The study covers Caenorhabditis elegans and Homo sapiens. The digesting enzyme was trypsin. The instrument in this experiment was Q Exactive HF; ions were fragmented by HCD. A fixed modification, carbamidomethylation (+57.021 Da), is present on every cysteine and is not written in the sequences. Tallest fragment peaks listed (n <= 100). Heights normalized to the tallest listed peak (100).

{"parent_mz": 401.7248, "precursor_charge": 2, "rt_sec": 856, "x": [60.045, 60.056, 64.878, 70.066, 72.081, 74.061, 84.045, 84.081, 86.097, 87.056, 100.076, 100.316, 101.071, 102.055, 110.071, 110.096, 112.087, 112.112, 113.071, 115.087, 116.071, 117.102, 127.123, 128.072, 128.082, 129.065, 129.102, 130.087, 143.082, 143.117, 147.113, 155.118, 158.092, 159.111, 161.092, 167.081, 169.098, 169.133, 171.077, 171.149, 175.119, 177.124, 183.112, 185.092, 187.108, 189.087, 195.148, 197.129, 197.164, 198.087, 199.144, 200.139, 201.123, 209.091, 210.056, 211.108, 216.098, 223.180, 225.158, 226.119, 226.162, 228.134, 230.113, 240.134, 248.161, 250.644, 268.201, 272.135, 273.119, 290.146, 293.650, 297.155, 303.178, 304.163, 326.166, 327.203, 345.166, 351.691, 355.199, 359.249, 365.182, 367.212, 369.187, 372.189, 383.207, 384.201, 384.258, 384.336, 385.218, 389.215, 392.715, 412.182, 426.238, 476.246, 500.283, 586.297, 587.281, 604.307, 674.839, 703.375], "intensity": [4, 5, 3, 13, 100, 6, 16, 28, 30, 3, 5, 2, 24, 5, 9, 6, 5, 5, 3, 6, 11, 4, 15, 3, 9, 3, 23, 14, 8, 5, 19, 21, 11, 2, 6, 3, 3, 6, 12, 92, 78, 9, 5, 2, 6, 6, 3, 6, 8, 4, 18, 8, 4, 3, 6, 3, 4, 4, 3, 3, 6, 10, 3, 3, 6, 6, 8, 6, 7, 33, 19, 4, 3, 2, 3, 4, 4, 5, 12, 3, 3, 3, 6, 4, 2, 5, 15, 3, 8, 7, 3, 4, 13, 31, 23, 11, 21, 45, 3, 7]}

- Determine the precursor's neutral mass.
  801.435 Da = 2 × (m/z − 1.00728).

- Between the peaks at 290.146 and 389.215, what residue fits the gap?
  A residue mass of 99.068, that of valine (V), matches the observed gap of 99.069.

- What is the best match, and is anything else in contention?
  VVQSVN(+0.98)R [confident, 99%]

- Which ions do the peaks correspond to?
  60.045,immonium S
72.081,immonium V
84.045,immonium Q-NH3
101.071,immonium Q
112.087,immonium R-NH3
158.092,y1-NH3
169.098,int. SV-H2O
171.149,a2
175.119,y1
187.108,int. SV
198.087,int. QS-H2O
199.144,b2
200.139,int. VQ-CO
216.098,int. QS
228.134,int. VQ
230.113,y4-NH3²⁺
272.135,y2-H2O
273.119,y2-NH3
290.146,y2
293.650,y5-H2O²⁺
327.203,b3
372.189,y3-NH3
389.215,y3
476.246,y4
586.297,y5-H2O
587.281,y5-NH3
604.307,y5
703.375,y6

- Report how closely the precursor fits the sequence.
  The computed m/z is 401.7245; the error is therefore +0.7 ppm.

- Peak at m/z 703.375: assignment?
  That's y6 at m/z 703.375, in other words the last 6 residues (VQSVNR), charge 1+.

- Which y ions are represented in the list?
  y1, y2, y3, y4, y5 and y6.

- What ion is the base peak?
  The peak at m/z 72.081 is immonium V: the immonium ion of valine.